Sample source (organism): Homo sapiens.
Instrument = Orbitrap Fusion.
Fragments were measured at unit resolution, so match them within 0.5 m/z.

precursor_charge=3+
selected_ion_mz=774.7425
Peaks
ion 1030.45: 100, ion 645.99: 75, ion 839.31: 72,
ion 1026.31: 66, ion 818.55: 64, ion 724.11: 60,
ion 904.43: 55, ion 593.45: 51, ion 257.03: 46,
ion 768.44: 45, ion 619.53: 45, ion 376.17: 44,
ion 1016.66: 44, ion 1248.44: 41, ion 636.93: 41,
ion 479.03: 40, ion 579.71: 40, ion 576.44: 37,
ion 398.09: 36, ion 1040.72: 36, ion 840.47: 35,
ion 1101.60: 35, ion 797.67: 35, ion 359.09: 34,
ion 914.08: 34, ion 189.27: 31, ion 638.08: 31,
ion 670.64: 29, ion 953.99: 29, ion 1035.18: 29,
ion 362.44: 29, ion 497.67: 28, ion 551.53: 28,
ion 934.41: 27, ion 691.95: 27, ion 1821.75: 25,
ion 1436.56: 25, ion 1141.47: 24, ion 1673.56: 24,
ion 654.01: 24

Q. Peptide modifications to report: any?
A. Yes, it carries a TMT 6/10/11-plex tag on the N-terminus, phosphorylation on S2 and a TMT 6/10/11-plex tag on K16.

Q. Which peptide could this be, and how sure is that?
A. [+229.1629]-VS[+79.9663]LDVNHFAPDELTVK[+229.1629], 0.99

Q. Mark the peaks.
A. 376.17 y1, 398.09 b2-H3PO4, 551.53 y8^2+, 576.44 y3, 724.11 b4, 768.44 b12-H3PO4^2+, 818.55 y5, 839.31 b6-H3PO4, 840.47 b6-H3PO4 13C, 914.08 y14^2+, 1030.45 y7, 1101.60 y8, 1248.44 y9

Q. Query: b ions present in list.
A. b4.

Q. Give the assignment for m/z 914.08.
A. Assignment for m/z 914.08: y14^2+, i.e. the last 14 residues (LDVNHFAPDELTVK), charge 2+.

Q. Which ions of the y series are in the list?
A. y1, y3, y5, y7, y8, y9 and y14.